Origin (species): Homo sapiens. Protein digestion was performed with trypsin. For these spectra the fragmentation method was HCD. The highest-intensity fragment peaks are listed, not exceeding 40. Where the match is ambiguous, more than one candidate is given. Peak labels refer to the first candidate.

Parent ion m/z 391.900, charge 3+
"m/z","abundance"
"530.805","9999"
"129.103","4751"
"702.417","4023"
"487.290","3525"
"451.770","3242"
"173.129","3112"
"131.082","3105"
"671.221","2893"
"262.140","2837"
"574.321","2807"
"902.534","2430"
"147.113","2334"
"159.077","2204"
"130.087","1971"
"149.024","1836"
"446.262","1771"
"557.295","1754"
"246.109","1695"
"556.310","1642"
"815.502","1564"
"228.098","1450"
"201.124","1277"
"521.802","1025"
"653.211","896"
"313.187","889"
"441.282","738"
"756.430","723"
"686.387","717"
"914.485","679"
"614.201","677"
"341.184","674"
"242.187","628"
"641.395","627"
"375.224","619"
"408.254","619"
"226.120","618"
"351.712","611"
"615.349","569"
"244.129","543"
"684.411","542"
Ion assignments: 129.103: y1-H2O; 130.087: y1-NH3; 131.082: int(SA-CO); 147.113: y1; 159.077: int(SA); 173.129: a2; 201.124: b2; 228.098: int(SAS-H2O); 242.187: int(LK); 244.129: y2-H2O; 246.109: int(SAS); 262.140: y2; 313.187: int(QAL); 341.184: b4-H2O; 351.712: y6²⁺; 375.224: y3; 408.254: y7²⁺; 441.282: int(LKQA); 446.262: y4; 451.770: y8²⁺; 487.290: y9²⁺; 521.802: y10-H2O²⁺; 530.805: y10²⁺; 556.310: y5-H2O; 557.295: y5-NH3; 574.321: y5; 684.411: y6-H2O; 702.417: y6; 815.502: y7; 902.534: y8
Best candidate: ISASLKQALDK
Posterior probability: 99%
Could also be: -
Modifications: none | Molecular formula: C51H92N14O17 | Calculated mass: 1172.6765 Da | Bond coverage: 10 of 10 | Protein's organism: Homo sapiens | Measured neutral mass: 1172.678 Da | Order not fixed by the main ion series: none